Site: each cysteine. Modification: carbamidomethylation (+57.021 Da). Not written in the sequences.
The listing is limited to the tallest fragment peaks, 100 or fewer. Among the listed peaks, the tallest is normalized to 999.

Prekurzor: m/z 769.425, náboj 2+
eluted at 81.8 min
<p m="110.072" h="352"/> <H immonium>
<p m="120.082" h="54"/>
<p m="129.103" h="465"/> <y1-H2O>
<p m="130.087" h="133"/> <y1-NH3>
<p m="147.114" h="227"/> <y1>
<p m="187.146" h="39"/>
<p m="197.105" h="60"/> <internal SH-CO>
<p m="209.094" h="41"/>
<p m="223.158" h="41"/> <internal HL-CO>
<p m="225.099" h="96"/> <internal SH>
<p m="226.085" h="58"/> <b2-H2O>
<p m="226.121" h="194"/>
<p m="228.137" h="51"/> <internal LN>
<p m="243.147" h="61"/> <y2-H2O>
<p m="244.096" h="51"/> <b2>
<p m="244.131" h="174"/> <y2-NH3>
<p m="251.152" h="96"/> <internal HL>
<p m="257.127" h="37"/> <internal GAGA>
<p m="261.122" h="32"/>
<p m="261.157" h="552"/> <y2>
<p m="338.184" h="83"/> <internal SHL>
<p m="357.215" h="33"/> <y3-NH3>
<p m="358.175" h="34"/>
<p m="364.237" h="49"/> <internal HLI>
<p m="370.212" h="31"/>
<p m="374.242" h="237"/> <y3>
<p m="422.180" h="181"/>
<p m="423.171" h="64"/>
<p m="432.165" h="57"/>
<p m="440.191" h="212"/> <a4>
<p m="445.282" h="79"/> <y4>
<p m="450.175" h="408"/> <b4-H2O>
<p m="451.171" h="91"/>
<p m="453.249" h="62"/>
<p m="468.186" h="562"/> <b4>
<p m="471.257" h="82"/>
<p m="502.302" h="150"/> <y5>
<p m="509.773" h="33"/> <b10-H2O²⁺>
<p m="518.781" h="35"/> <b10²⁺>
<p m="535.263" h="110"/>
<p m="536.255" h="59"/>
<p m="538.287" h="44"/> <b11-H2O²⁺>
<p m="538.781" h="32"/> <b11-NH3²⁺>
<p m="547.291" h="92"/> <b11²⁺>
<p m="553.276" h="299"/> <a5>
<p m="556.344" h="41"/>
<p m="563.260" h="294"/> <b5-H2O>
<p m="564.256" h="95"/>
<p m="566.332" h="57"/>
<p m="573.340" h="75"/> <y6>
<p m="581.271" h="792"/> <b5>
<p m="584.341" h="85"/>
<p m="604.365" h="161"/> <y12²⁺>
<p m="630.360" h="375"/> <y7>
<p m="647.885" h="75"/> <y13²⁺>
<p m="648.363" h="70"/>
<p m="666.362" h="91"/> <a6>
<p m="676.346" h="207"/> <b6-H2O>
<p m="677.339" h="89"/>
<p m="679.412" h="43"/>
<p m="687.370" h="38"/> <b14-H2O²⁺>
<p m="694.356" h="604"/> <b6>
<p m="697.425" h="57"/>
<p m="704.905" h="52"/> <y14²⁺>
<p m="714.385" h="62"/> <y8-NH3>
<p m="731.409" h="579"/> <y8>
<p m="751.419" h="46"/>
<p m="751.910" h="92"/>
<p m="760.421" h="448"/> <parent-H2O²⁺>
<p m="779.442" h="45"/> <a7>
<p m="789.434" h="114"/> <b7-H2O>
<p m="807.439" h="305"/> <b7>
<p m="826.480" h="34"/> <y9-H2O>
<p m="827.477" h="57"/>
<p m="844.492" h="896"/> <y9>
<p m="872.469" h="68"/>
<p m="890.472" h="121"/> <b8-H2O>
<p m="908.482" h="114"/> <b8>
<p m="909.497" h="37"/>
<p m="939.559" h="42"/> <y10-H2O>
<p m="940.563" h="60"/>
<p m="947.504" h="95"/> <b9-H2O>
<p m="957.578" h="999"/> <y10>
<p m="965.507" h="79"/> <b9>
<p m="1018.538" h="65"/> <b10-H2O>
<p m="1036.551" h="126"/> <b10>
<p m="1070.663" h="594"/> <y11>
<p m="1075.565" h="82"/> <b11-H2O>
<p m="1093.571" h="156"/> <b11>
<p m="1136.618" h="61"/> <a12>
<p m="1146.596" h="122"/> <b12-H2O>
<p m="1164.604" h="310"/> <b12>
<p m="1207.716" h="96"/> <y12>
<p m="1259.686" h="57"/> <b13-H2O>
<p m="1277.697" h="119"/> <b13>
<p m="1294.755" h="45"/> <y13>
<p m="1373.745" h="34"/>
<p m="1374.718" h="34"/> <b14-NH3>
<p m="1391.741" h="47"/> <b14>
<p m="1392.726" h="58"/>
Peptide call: ENSHLILTGAGALNK, secure
Modified residues: none
Monoisotopic mass: 1536.8260 Da
Bond coverage: 14 of 14
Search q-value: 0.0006
From protein: Acetyl-CoA carboxylase 1 (ACACA, Q13085)
Protein positions: 1842-1856
Species: Homo sapiens
Order not fixed by the main ion series: none

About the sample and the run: Species: Homo sapiens. Recorded for this sample: material: RNA pull-down eluate; treatment: bait: biotinylated antisense HILPS RNA (control). Peptides were produced with trypsin as the protease. Fragment spectra were generated by HCD and measured on Q Exactive.